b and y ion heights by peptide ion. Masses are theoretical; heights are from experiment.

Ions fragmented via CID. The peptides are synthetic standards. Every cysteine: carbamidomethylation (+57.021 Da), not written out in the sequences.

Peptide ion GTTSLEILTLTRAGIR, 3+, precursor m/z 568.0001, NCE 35
    159.076 (0.01) b2+
    173.116 (0.01) y3++
    175.119 (0.01) y1+
    260.124 (0.01) b3+
    286.685 (0.04) y5++
    288.203 (0.03) y2+
    337.209 (0.06) y6++
    345.224 (0.02) y3+
    347.156 (0.02) b4+
    393.751 (0.08) y7++
    416.262 (0.13) y4+
    444.275 (0.19) y8++
    460.240 (0.06) b5+
    500.817 (0.14) y9++
    557.359 (0.36) y10++
    572.363 (0.01) y5+
    589.283 (0.04) b6+
    621.880 (0.56) y11++
    643.869 (0.07) b12++
    673.410 (0.04) y6+
    678.422 (0.27) y12++
    679.388 (0.10) b13++
    702.367 (0.14) b7+
    707.899 (0.06) b14++
    721.938 (0.53) y13++
    764.441 (0.03) b15++
    772.462 (1.00) y14++
    786.494 (0.03) y7+
    815.451 (0.07) b8+
    822.986 (0.02) y15++
    887.542 (0.01) y8+
    916.499 (0.02) b9+
    1000.626 (0.01) y9+
    1029.583 (0.01) b10+
    1113.710 (0.01) y10+
    1130.630 (0.01) b11+

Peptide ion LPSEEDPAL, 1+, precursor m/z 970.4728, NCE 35
    298.176 (0.01) b3+
    300.192 (0.03) y3+
    415.219 (0.02) y4+
    427.219 (0.04) b4+
    544.261 (0.01) y5+
    556.261 (0.09) b5+
    671.288 (1.00) b6+
    673.304 (0.01) y6+
    760.336 (0.02) y7+
    768.341 (0.02) b7+
    839.378 (0.24) b8+
    857.389 (0.09) y8+

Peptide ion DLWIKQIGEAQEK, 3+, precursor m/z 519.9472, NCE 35
    147.113 (0.01) y1+
    229.118 (0.10) b2+
    276.155 (0.03) y2+
    331.161 (0.03) y6++
    387.703 (0.03) y7++
    392.721 (0.06) b6++
    404.214 (0.02) y3+
    415.198 (0.15) b3+
    449.263 (0.14) b7++
    451.733 (0.04) y8++
    475.251 (0.09) y4+
    515.780 (0.02) y9++
    528.282 (0.08) b4+
    542.295 (0.22) b9++
    572.322 (0.46) y10++
    577.814 (0.03) b10++
    604.294 (0.07) y5+
    641.843 (0.07) b11++
    656.377 (0.03) b5+
    661.315 (0.17) y6+
    665.362 (1.00) y11++
    706.364 (0.07) b12++
    721.904 (0.02) y12++
    774.399 (0.03) y7+
    784.435 (0.06) b6+
    897.519 (0.02) b7+
    902.458 (0.01) y8+
    954.541 (0.07) b8+
    1030.553 (0.01) y9+
    1083.583 (0.02) b9+

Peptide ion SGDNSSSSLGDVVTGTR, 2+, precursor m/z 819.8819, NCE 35
    260.088 (0.02) b3+
    276.167 (0.04) y2+
    333.188 (0.13) y3+
    374.131 (0.05) b4+
    434.236 (0.45) y4+
    459.256 (0.05) y9++
    461.163 (0.08) b5+
    533.304 (0.41) y5+
    546.288 (0.02) y11++
    548.195 (0.05) b6+
    589.804 (0.03) y12++
    632.373 (0.24) y6+
    633.320 (0.10) y13++
    635.227 (0.07) b7+
    690.342 (0.14) y14++
    722.259 (0.06) b8+
    747.400 (0.24) y7+
    776.366 (0.08) y16++
    804.421 (1.00) y8+
    835.343 (0.07) b9+
    892.364 (0.05) b10+
    917.505 (0.31) y9+
    1004.537 (0.52) y10+
    1007.391 (0.13) b11+
    1091.569 (0.35) y11+
    1106.460 (0.13) b12+
    1178.601 (0.26) y12+
    1205.528 (0.21) b13+
    1265.633 (0.15) y13+
    1306.576 (0.07) b14+
    1363.597 (0.03) b15+
    1379.676 (0.03) y14+
    1464.645 (0.04) b16+
    1494.703 (0.01) y15+

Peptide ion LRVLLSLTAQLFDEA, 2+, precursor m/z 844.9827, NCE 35
    270.192 (0.03) b2+
    334.124 (0.05) y3+
    369.261 (0.03) b3+
    398.276 (0.01) b7++
    448.800 (0.01) b8++
    481.193 (0.12) y4+
    482.345 (0.14) b4+
    484.319 (0.06) b9++
    548.348 (0.03) b10++
    594.277 (0.17) y5+
    595.429 (0.21) b5+
    604.890 (0.05) b11++
    678.424 (0.17) b12++
    682.461 (0.14) b6+
    722.336 (0.21) y6+
    735.938 (0.34) b13++
    788.441 (0.08) y14++
    793.373 (0.21) y7+
    795.545 (0.81) b7+
    800.459 (1.00) b14++
    894.420 (0.39) y8+
    896.593 (0.30) b8+
    967.630 (0.31) b9+
    1007.504 (0.05) y9+
    1094.536 (0.08) y10+
    1095.688 (0.47) b10+
    1207.620 (0.15) y11+
    1208.772 (0.51) b11+
    1320.705 (0.04) y12+
    1355.841 (0.28) b12+
    1419.773 (0.05) y13+
    1470.868 (0.07) b13+
    1575.874 (0.01) y14+

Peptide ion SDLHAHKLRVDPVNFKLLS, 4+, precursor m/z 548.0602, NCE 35
    203.066 (0.02) b2+
    219.134 (0.01) y2+
    221.107 (0.01) b6+++
    227.108 (0.01) b4++
    263.805 (0.01) b7+++
    304.194 (0.01) y5++
    316.150 (0.01) b3+
    331.156 (0.01) b6++
    332.218 (0.01) y3+
    353.533 (0.01) b9+++
    361.216 (0.04) y6++
    395.204 (0.02) b7++
    410.750 (0.01) y7++
    424.898 (1.00) b11+++
    429.919 (0.01) y11+++
    451.746 (0.01) b8++
    453.209 (0.01) b4+
    457.249 (0.24) b12+++
    459.276 (0.02) y8++
    460.313 (0.05) y4+
    490.272 (0.54) b13+++
    516.790 (0.02) y9++
    524.246 (0.02) b5+
    528.286 (0.21) b14+++
    555.998 (0.01) y14+++
    566.324 (0.01) y10++
    577.309 (0.03) b15+++
    579.331 (0.02) b10++
    579.677 (0.02) y15+++
    607.381 (0.11) y5+
    620.008 (0.03) b16+++
    625.363 (0.04) y16+++
    636.844 (0.07) b11++
    644.375 (0.01) y11++
    657.702 (0.12) b17+++
    661.305 (0.01) b6+
    663.058 (0.11) y17+++
    685.370 (0.33) b12++
    701.401 (0.03) y18+++
    721.424 (0.48) y6+
    734.905 (0.22) b13++
    789.400 (0.01) b7+
    791.926 (0.08) b14++
    820.493 (0.01) y7+
    833.494 (0.01) y14++
    865.460 (0.02) b15++
    869.012 (0.01) y15++
    902.484 (0.01) b8+
    917.545 (0.13) y8+
    929.508 (0.01) b16++
    986.050 (0.01) b17++
    1032.572 (0.01) y9+
    1058.585 (0.01) b9+
    1157.654 (0.01) b10+
    1272.681 (0.01) b11+

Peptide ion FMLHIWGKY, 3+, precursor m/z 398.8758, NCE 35
    182.081 (0.02) y1+
    184.102 (0.01) y3++
    265.133 (0.01) b4++
    277.142 (0.01) y4++
    279.116 (0.07) b2+
    310.176 (0.01) y2+
    321.675 (0.01) b5++
    333.684 (0.09) y5++
    367.198 (0.03) y3+
    392.200 (0.01) b3+
    402.214 (0.01) y6++
    414.715 (0.01) b6++
    458.756 (1.00) y7++
    507.273 (0.02) b8++
    524.276 (0.28) y8++
    529.259 (0.05) b4+
    553.277 (0.07) y4+
    642.343 (0.01) b5+
    666.361 (0.04) y5+
    803.420 (0.01) y6+
    828.423 (0.01) b6+
    885.444 (0.01) b7+
    916.504 (0.01) y7+

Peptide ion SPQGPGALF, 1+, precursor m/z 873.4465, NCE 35
    279.170 (0.01) y2+
    313.151 (0.03) b3+
    350.207 (0.01) y3+
    370.172 (0.02) b4+
    467.225 (0.01) b5+
    504.282 (0.59) y5+
    524.246 (0.14) b6+
    561.303 (0.61) y6+
    595.283 (0.59) b7+
    689.362 (0.46) y7+
    708.367 (1.00) b8+
    786.414 (0.09) y8+

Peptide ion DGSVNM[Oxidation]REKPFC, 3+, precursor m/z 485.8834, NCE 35
    173.056 (0.04) b2+
    179.048 (0.16) y1+
    260.088 (0.03) b3+
    276.136 (0.01) y4++
    326.117 (0.01) y2+
    359.156 (0.01) b4+
    388.671 (0.01) b7++
    418.708 (0.05) y6++
    423.170 (0.09) y3+
    453.193 (0.14) b8++
    473.199 (0.06) b5+
    492.225 (0.07) y7++
    517.240 (0.08) b9++
    549.247 (1.00) y8++
    551.265 (0.07) y4+
    598.781 (0.50) y9++
    620.234 (0.02) b6+
    639.301 (0.25) b11++
    642.297 (0.66) y10++
    670.808 (0.25) y11++
    680.307 (0.04) y5+
    776.336 (0.01) b7+
    836.408 (0.01) y6+
    905.378 (0.01) b8+
    1033.473 (0.01) b9+

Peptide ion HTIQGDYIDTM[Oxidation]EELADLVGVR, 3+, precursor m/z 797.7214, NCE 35
    239.114 (0.01) b2+
    269.143 (0.01) b5++
    272.184 (0.04) y5++
    274.187 (0.10) y2+
    331.209 (0.86) y3+
    352.198 (0.02) b3+
    365.216 (0.03) y7++
    408.188 (0.04) b7++
    430.277 (0.37) y4+
    480.257 (0.06) b4+
    486.280 (0.06) y9++
    522.243 (0.11) b9++
    537.278 (0.14) b5+
    543.361 (0.20) y5+
    572.767 (0.09) b10++
    624.319 (0.19) y11++
    646.285 (0.13) b11++
    652.305 (0.18) b6+
    658.388 (0.72) y6+
    674.842 (0.13) y12++
    710.806 (0.12) b12++
    729.425 (0.70) y7+
    732.356 (0.29) y13++
    775.327 (0.50) b13++
    788.898 (0.91) y14++
    815.368 (0.18) b7+
    831.869 (0.33) b14++
    842.509 (0.33) y8+
    870.430 (0.15) y15++
    924.901 (0.18) b16++
    928.452 (0.33) b8+
    956.454 (0.10) y17++
    971.552 (0.24) y9+
    981.443 (1.00) b17++
    1020.483 (0.10) y18++
    1043.479 (0.18) b9+
    1100.595 (0.52) y10+
    1109.023 (0.28) b20++
    1127.549 (0.08) y20++
    1144.527 (0.12) b10+
    1247.630 (0.02) y11+
    1291.562 (0.07) b11+
    1348.678 (0.01) y12+
    1463.705 (0.04) y13+
    1549.647 (0.01) b13+
    1576.789 (0.01) y14+
    1662.732 (0.01) b14+

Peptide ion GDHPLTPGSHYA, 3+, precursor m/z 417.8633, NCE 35
    173.056 (0.01) b2+
    239.108 (0.01) y4++
    253.118 (0.01) y2+
    260.629 (0.01) b5++
    310.115 (0.01) b3+
    311.153 (0.19) b6++
    316.145 (1.00) y6++
    359.680 (0.03) b7++
    366.669 (0.02) y7++
    388.190 (0.02) b8++
    390.177 (0.01) y3+
    407.167 (0.01) b4+
    423.211 (0.01) y8++
    431.706 (0.01) b9++
    471.738 (0.01) y9++
    477.209 (0.01) y4+
    500.236 (0.01) b10++
    520.251 (0.02) b5+
    534.231 (0.05) y5+
    540.267 (0.01) y10++
    581.767 (0.01) b11++
    621.299 (0.34) b6+
    631.283 (0.18) y6+
    732.331 (0.01) y7+
    775.373 (0.01) b8+
    845.415 (0.01) y8+
    862.405 (0.01) b9+

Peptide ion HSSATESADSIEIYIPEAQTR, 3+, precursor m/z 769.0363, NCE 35
    276.167 (0.01) y2+
    312.130 (0.01) b3+
    351.182 (0.05) y6++
    383.167 (0.01) b4+
    386.167 (0.01) b8++
    404.225 (0.01) y3+
    407.725 (0.04) y7++
    443.680 (0.01) b9++
    475.262 (0.02) y4+
    484.215 (0.01) b5+
    487.197 (0.02) b10++
    489.256 (0.01) y8++
    543.739 (0.04) b11++
    545.798 (0.02) y9++
    604.305 (0.03) y5+
    608.260 (0.15) b12++
    610.320 (0.02) y10++
    613.258 (0.04) b6+
    664.802 (0.42) b13++
    700.290 (0.02) b7+
    701.358 (1.00) y6+
    710.378 (0.01) y12++
    746.334 (0.67) b14++
    771.327 (0.01) b8+
    802.876 (0.51) b15++
    803.410 (0.51) y14++
    814.442 (0.24) y7+
    851.402 (0.01) b16++
    886.354 (0.04) b9+
    915.923 (0.01) b17++
    951.442 (0.02) b18++
    973.386 (0.04) b10+
    977.505 (0.28) y8+
    997.489 (0.01) y18++
    1015.471 (0.01) b19++
    1041.005 (0.01) y19++
    1065.995 (0.01) b20++
    1084.521 (0.01) y20++
    1086.470 (0.05) b11+
    1090.589 (0.05) y9+
    1215.512 (0.17) b12+
    1219.632 (0.06) y10+
    1328.596 (0.09) b13+
    1332.716 (0.01) y11+
    1419.748 (0.01) y12+
    1491.660 (0.05) b14+
    1534.775 (0.01) y13+
    1604.744 (0.05) b15+
    1605.812 (0.03) y14+